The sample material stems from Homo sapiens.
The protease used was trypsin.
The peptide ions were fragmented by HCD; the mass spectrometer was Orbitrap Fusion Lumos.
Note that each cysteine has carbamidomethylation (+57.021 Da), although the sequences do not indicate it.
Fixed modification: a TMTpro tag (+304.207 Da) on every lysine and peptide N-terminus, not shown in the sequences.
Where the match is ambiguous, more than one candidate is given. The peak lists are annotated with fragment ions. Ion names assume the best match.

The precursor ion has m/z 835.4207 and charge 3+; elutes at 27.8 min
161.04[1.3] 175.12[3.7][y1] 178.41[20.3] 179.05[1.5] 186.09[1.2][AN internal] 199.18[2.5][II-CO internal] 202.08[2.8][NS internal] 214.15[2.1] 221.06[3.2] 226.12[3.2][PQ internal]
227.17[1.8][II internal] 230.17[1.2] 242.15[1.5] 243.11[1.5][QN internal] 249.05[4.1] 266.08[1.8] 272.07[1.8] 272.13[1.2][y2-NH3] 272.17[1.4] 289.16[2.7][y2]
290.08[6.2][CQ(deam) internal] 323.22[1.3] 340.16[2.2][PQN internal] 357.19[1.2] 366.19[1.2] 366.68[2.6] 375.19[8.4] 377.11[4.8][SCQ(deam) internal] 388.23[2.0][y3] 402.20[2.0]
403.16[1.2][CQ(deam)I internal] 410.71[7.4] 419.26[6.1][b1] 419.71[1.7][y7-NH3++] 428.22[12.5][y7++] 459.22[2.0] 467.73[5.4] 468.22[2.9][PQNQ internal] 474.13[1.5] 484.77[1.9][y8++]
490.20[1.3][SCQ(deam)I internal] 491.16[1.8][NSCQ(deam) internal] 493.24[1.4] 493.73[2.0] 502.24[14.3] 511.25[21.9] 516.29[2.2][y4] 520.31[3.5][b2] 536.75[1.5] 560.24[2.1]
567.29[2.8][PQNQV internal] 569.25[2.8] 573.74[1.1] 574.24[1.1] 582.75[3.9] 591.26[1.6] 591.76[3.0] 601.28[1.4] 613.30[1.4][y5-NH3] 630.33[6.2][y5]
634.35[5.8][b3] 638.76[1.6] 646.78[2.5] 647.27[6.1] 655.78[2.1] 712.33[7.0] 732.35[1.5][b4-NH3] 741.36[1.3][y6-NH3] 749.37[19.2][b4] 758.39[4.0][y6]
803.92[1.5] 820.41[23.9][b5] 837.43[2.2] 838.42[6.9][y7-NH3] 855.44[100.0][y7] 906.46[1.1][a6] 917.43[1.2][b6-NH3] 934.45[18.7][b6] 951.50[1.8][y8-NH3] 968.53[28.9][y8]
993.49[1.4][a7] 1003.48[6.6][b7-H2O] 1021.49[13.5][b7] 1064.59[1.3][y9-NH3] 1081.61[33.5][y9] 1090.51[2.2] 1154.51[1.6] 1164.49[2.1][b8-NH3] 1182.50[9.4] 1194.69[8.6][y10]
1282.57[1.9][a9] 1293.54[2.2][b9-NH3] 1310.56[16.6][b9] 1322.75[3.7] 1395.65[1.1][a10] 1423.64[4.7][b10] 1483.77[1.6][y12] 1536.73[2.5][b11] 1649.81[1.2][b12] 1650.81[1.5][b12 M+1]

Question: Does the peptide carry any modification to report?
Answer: Affirmative: deamidation on Q9.

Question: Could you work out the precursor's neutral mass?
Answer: Computed: 2503.240 Da. Method: (m/z − 1.00728) × 3.

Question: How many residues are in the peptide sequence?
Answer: Peptide length = 19 residues.

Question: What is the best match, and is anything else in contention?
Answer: NTNDANSCQ(deam)IIIPQNQVNR
Assignment confidence: confident, 99%

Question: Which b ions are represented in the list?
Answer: b1, b2, b3, b4, b5, b6, b7, b9, b10, b11 and b12.

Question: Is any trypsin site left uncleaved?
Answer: Zero missed sites.

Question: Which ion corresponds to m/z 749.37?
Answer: It is b4 at m/z 749.37: the first 4 residues (NTND), charge 1+.